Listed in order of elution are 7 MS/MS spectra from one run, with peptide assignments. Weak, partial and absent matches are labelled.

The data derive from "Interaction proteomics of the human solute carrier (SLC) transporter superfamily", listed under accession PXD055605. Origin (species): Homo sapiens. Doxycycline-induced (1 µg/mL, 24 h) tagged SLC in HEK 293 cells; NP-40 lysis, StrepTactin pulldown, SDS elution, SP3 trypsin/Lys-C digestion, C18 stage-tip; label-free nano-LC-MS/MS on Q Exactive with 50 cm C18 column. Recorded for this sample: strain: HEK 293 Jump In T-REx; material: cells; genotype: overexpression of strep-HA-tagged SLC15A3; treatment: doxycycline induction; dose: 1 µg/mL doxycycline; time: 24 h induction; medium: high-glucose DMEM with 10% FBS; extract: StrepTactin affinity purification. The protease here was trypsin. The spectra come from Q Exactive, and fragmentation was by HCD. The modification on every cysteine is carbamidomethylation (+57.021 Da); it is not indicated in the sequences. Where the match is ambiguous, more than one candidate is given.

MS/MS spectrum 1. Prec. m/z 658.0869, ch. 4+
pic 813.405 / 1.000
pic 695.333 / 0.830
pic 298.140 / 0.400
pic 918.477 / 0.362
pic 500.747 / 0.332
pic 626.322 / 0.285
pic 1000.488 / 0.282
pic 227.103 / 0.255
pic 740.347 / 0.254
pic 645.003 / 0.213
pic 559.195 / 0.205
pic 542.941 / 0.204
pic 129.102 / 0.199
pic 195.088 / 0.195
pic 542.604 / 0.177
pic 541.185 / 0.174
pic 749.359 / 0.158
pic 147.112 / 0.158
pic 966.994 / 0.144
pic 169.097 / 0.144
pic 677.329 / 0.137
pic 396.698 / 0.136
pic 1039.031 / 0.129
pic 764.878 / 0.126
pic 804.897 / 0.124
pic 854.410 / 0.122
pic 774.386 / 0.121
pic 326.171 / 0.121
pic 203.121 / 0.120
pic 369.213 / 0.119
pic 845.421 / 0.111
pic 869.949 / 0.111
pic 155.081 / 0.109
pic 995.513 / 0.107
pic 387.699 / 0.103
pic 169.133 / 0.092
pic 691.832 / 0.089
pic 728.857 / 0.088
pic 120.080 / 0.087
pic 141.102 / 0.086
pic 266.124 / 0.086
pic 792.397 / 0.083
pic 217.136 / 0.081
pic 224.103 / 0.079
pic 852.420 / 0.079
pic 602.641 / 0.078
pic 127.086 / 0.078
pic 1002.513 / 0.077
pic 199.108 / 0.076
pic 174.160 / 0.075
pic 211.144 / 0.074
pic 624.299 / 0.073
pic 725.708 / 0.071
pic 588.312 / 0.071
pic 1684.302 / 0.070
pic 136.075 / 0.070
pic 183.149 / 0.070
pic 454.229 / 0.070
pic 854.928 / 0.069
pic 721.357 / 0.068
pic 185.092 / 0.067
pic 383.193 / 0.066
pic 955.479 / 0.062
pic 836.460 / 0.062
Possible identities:
1. APEVGPSGPPLPSGLRDPECRPVDK picked at isotope +2 (high, 98%)
Calculated mass: 2626.3173 Da
Precursor neutral mass: 2628.318 Da (M+2 peak)
Assignments: 127.086 int. GP-CO, 129.102 y1-H2O, 141.102 a2, 147.112 y1, 155.081 int. GP, 169.097 b2, 183.149 int. PL-CO, 185.092 int. PS, 199.108 int. PE-CO, 211.144 int. PL, 227.103 int. PE, 298.140 b3, 326.171 int. PEV, 383.193 int. PEVG, 387.699 y6²⁺, 454.229 b5, 500.747 y8²⁺, 542.604 y14³⁺, 542.941 y14³⁺ iso1, 626.322 int. PSGLRD, 645.003 y17³⁺, 677.329 b8-H2O, 695.333 b8, 721.357 y12²⁺, 764.878 y13²⁺, 774.386 y6, 792.397 b9, 804.897 y14-NH3²⁺, 813.405 y14²⁺, 869.949 y15²⁺, 918.477 y16²⁺, 966.994 y17²⁺, 995.513 y18²⁺, 1000.488 y8, 1002.513 b11, 1039.031 y19²⁺

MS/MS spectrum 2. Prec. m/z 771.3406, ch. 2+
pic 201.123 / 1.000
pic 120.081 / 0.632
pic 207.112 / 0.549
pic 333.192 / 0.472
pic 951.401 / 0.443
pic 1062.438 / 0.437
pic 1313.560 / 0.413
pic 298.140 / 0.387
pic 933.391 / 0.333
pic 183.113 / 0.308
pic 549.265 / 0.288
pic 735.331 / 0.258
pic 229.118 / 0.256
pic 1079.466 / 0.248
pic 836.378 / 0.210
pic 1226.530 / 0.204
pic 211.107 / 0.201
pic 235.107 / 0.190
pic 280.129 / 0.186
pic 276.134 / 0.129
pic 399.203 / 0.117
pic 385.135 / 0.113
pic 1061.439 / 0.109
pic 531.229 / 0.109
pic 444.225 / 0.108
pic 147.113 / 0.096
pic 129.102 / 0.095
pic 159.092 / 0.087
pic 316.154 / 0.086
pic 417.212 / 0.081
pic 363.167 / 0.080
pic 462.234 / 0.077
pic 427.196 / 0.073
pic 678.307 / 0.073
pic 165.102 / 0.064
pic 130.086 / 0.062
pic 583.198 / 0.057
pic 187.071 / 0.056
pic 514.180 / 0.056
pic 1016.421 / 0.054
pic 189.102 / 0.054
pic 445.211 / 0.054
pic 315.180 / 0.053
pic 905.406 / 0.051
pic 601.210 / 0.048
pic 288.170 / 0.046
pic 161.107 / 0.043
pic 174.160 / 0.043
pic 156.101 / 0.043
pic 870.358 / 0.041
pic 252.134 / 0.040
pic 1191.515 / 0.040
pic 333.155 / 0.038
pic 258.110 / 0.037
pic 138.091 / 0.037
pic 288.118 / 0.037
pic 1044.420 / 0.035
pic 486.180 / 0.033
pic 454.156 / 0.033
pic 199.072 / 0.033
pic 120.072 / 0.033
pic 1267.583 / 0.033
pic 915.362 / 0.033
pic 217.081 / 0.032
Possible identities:
1. EVSFQS(fo)TGESEWK (fairly high, 90%)
Calculated mass: 1540.6682 Da
Precursor neutral mass: 1540.667 Da
Assignments: 120.081 imm. F, 129.102 y1-H2O, 130.086 y1-NH3, 147.113 y1, 159.092 imm. W, 187.071 int. GE, 199.072 int. S(fo)T-H2O, 201.123 a2, 207.112 int. SF-CO, 211.107 b2-H2O, 217.081 int. S(fo)T, 229.118 b2, 235.107 int. SF, 276.134 int. FQ, 288.118 int. TGE, 298.140 b3-H2O, 315.180 y2-H2O, 333.192 y2, 363.167 int. SFQ, 444.225 y3-H2O, 445.211 b4-H2O, 462.234 y3, 531.229 y9-H2O²⁺, 549.265 y4, 678.307 y5, 735.331 y6, 836.378 y7, 933.391 y8-H2O, 951.401 y8, 1062.438 b10-H2O, 1079.466 y9, 1226.530 y10, 1313.560 y11

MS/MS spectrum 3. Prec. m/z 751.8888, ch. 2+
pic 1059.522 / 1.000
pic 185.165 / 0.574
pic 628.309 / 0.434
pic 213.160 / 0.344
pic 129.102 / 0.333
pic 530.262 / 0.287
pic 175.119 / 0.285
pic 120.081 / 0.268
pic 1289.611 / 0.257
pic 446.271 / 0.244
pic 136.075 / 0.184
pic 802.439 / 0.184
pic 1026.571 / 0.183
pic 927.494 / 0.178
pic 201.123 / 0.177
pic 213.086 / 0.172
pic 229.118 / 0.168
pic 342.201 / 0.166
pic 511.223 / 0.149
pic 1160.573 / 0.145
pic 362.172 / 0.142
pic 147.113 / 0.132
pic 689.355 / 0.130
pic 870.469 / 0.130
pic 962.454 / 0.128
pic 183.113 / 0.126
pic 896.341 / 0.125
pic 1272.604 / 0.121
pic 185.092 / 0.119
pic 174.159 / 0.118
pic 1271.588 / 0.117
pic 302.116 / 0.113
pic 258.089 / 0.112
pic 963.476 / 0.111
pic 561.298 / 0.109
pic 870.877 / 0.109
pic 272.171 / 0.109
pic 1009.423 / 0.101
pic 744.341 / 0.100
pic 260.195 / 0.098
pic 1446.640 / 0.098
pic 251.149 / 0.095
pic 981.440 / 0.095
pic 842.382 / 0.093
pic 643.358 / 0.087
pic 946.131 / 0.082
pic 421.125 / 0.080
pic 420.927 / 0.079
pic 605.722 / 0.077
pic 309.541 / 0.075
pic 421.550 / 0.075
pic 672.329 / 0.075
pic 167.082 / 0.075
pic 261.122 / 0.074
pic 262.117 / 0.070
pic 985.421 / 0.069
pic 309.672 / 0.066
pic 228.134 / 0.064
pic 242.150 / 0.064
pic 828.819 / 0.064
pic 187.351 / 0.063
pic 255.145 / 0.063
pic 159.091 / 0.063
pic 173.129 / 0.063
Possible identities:
1. LVETPCIQDSLAR picked at isotope +1 (high, 99%)
Calculated mass: 1500.7606 Da
Precursor neutral mass: 1501.763 Da (M+1 peak)
Assignments: 173.129 int. SL-CO, 175.119 y1, 183.113 int. SL-H2O, 185.165 a2, 201.123 int. SL, 213.160 b2, 229.118 int. VE, 242.150 int. IQ, 258.089 int. PC, 342.201 b3, 446.271 y4, 530.262 y9²⁺, 561.298 y5, 672.329 y6-NH3, 689.355 y6, 802.439 y7, 1059.522 y9, 1160.573 y10, 1289.611 y11

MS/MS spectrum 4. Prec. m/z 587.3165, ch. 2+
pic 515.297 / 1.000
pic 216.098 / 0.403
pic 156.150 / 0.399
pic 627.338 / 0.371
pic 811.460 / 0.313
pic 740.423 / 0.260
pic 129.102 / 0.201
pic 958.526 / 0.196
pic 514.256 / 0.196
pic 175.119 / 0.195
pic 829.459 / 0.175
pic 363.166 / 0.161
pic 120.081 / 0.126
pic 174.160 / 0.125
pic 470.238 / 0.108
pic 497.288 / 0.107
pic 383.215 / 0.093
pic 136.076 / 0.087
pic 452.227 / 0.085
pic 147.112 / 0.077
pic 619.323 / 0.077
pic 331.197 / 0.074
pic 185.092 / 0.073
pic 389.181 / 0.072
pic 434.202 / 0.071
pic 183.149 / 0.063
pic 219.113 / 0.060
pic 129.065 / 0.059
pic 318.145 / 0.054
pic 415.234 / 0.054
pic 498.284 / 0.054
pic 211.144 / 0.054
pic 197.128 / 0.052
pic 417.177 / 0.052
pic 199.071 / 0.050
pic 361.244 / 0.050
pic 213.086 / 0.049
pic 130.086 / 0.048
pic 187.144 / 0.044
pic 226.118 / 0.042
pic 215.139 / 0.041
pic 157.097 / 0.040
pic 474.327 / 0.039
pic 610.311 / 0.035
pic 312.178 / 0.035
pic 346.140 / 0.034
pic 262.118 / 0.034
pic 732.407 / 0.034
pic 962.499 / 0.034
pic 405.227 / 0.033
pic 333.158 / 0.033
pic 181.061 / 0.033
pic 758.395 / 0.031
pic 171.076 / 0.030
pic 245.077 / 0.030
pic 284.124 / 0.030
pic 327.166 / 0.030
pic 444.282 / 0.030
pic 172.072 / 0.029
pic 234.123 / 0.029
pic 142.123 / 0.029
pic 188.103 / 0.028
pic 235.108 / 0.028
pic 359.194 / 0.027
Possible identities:
1. TNFAILMAHR (fairly high, 90%)
Calculated mass: 1172.6124 Da
Precursor neutral mass: 1172.618 Da
Assignments: 120.081 imm. F, 175.119 y1, 188.103 a2, 199.071 b2-NH3, 216.098 b2, 312.178 y2, 333.158 int. NFA, 346.140 b3-NH3, 363.166 b3, 383.215 y3, 417.177 b4-NH3, 434.202 b4, 514.256 y4, 610.311 y5-NH3, 627.338 y5, 740.423 y6, 811.460 y7, 958.526 y8

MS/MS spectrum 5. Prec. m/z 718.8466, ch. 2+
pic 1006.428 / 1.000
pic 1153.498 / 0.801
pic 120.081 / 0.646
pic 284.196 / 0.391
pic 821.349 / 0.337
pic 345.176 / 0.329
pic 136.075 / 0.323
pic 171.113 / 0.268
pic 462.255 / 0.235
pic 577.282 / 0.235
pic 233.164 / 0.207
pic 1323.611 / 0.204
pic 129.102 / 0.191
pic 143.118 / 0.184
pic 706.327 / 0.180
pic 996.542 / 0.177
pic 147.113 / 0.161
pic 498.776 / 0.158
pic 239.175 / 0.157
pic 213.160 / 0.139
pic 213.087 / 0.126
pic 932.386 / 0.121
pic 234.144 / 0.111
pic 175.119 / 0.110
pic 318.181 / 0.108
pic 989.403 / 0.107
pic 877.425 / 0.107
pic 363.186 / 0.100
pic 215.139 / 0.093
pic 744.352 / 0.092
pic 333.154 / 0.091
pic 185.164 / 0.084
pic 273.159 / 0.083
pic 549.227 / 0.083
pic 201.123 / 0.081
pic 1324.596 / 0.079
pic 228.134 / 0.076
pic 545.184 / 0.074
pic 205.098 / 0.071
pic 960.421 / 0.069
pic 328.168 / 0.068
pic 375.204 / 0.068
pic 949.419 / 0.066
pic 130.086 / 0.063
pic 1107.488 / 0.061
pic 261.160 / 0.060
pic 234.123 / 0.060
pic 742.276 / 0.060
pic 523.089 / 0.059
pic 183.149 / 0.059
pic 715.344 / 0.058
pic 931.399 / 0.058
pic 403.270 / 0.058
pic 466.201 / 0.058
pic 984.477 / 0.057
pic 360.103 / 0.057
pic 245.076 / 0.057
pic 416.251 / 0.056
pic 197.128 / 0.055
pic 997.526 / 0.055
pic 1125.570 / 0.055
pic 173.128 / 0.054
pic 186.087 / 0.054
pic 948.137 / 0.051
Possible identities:
1. IGIFGQDEDVT(fo)SK (fairly high, 85%)
2. something else (very low, 15%)
Calculated mass: 1435.6831 Da
Precursor neutral mass: 1435.679 Da
Assignments: 120.081 imm. F, 129.102 y1-H2O, 130.086 y1-NH3, 143.118 a2, 147.113 y1, 171.113 b2, 186.087 int. GQ, 205.098 int. FG, 233.164 int. IF-CO, 234.144 y2, 245.076 int. DE, 261.160 int. IF, 284.196 b3, 318.181 int. GIF, 333.154 int. FGQ, 345.176 y3-H2O, 360.103 int. DED, 363.186 y3, 375.204 int. GIFG, 462.255 y4, 466.201 y8-H2O²⁺, 577.282 y5, 706.327 y6, 821.349 y7, 931.399 y8-H2O, 932.386 y8-NH3, 989.403 y9-NH3, 1006.428 y9, 1153.498 y10, 1323.611 y12

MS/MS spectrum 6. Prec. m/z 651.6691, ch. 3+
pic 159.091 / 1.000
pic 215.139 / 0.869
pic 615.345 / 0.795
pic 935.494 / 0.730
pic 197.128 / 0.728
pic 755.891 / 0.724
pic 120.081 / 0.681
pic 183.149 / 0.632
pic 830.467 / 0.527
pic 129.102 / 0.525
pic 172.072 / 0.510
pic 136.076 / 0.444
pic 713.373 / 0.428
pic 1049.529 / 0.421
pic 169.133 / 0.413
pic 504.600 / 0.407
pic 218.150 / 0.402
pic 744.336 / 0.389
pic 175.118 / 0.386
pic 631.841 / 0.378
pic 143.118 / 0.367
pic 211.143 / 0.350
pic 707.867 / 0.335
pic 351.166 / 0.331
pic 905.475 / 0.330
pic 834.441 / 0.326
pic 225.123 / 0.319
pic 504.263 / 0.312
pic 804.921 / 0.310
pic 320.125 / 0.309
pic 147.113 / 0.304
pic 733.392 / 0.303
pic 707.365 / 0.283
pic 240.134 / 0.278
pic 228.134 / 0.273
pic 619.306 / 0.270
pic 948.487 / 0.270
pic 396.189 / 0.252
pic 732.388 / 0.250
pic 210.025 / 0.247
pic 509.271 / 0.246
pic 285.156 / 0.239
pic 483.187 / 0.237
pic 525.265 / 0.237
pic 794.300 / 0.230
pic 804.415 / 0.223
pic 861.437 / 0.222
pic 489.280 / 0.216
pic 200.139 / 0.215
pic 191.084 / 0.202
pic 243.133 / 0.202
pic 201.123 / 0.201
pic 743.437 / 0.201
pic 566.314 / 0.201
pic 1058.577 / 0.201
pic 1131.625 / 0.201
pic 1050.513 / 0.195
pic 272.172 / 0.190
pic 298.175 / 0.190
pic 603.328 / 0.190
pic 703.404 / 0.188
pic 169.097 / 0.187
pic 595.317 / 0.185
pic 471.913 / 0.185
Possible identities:
1. SAWPPPGPIPAGHWEAGPK picked at isotope +1 (medium, 70%)
2. something else (very low, 30%)
Precursor neutral mass: 1951.985 Da (M+1 peak)
Assignments: 129.102 y1-H2O, 147.113 y1, 159.091 imm. W, 525.265 y10²⁺, 707.365 y14²⁺, 707.867 y14²⁺ iso1, 755.891 y15²⁺, 804.415 y16²⁺, 804.921 y16²⁺ iso1, 1049.529 y10

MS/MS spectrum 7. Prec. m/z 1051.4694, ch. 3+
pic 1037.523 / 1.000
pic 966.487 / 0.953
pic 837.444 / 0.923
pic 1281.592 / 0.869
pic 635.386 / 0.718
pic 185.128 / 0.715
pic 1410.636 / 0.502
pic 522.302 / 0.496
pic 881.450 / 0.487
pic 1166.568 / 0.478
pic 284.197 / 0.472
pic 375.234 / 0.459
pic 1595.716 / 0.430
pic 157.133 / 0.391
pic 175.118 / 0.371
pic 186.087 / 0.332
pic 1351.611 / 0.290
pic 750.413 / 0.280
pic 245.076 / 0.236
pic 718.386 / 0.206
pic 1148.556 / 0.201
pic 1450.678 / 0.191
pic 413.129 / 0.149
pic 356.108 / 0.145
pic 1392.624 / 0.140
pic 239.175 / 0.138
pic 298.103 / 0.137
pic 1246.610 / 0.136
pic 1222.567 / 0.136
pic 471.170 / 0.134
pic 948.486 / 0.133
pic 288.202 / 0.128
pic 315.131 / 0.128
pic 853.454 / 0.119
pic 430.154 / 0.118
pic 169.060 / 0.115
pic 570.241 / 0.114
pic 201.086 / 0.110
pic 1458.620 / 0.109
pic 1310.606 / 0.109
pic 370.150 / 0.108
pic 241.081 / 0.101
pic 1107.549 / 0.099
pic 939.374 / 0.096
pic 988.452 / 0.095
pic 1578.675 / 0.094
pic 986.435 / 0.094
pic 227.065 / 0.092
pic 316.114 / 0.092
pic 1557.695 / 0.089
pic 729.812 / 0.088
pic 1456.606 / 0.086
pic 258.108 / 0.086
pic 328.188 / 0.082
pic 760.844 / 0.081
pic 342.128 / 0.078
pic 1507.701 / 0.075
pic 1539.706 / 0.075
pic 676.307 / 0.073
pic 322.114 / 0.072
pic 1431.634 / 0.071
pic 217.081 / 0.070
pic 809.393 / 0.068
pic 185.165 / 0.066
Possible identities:
1. ALVLDCH(ox)YPEDEVGQEDEAESDIFSIR (low, 55%)
2. ALVLDCHYP(ox)EDEVGQEDEAESDIFSIR (very low, 10%)
3. something else (very low, 35%)
The doubt is over which residue is modified.
Precursor neutral mass: 3151.386 Da
Assignments (top candidate): 157.133 a2, 175.118 y1, 185.128 b2, 186.087 int. GQ, 201.086 int. EA, 217.081 int. ES, 227.065 int. ED-H2O, 245.076 int. ED, 258.108 int. QE, 284.197 b3, 288.202 y2, 298.103 int. DEA-H2O, 315.131 int. GQE, 316.114 int. DEA, 328.188 int. VLD, 342.128 int. PED, 375.234 y3, 430.154 int. GQED, 471.170 int. PEDE, 522.302 y4, 570.241 int. PEDEV, 635.386 y5, 729.812 b12²⁺, 750.413 y6, 760.844 y13-H2O²⁺, 837.444 y7, 966.487 y8, 988.452 b8, 1037.523 y9, 1148.556 y10-H2O, 1166.568 y10, 1281.592 y11, 1392.624 y12-H2O, 1410.636 y12, 1458.620 b12, 1557.695 b13, 1578.675 y14-NH3, 1595.716 y14